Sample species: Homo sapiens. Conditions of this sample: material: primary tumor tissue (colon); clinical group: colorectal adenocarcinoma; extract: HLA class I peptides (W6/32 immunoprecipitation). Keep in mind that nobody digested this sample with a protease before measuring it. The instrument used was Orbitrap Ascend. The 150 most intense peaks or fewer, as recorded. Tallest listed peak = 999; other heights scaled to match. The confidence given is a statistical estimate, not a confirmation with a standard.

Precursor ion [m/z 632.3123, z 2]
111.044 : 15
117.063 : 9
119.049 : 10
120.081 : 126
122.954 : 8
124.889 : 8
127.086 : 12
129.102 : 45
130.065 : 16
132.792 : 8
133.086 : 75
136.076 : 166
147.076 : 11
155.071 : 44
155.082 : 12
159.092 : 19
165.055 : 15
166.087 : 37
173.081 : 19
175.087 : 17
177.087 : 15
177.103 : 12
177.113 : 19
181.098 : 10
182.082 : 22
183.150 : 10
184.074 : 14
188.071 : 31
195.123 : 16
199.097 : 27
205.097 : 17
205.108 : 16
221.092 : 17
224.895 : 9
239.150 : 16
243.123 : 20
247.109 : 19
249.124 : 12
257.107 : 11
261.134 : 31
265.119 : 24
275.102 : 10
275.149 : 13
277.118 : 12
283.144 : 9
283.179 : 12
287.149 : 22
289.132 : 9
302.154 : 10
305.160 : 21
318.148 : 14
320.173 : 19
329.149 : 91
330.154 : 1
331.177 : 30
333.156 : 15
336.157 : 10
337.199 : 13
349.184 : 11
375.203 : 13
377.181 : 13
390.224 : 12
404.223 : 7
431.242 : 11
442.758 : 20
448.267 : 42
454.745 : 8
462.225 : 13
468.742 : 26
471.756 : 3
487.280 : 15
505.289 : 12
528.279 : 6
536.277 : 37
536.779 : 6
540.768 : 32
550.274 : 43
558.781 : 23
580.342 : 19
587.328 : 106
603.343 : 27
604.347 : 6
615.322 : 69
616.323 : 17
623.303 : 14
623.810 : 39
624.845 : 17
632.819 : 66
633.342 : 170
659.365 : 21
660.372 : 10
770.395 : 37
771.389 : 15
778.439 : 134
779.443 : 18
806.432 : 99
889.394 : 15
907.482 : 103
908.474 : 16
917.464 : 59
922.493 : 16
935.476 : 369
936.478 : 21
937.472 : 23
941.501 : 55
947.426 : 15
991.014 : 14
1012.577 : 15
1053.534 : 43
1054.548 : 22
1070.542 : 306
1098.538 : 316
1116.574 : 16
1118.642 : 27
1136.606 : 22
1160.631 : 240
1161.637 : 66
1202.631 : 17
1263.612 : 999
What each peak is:
166.087,y1 +F
329.149,y2 +Y
320.173,b2 +RY
448.267,b3 +K
505.289,b4 +G
659.365,b6 +PG
806.432,b7 +F
935.476,b8 +E
1098.538,b9 +Y
431.242,b3-NH3
487.280,b4-H2O
917.464,b8-H2O
540.768,b9-H2O++
778.439,a7
907.482,a8
1070.542,a9
623.303,prec-H2O++
1263.612,prec
283.179,int KGP
120.081,imm(F)
136.076,imm(Y)
330.154,y2 isotope
660.372,b6 isotope
779.443,a7 isotope
936.478,b8 isotope
Interpretation: RYKGPGFEYF, secure
PTMs: none
Molecular formula: C62H82N14O15
Theoretical neutral mass: 1262.6084 Da
Mass error: +1.3 ppm
Share of listed intensity explained: 56%
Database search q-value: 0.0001
Source protein: Pseudouridylate synthase RPUSD2 (RPUSD2, Q8IZ73)
Position in protein: 522-531
Species: Homo sapiens
Neutral mass: 1262.610 Da
Residues the ladder does not order: R1-Y2, P5-G6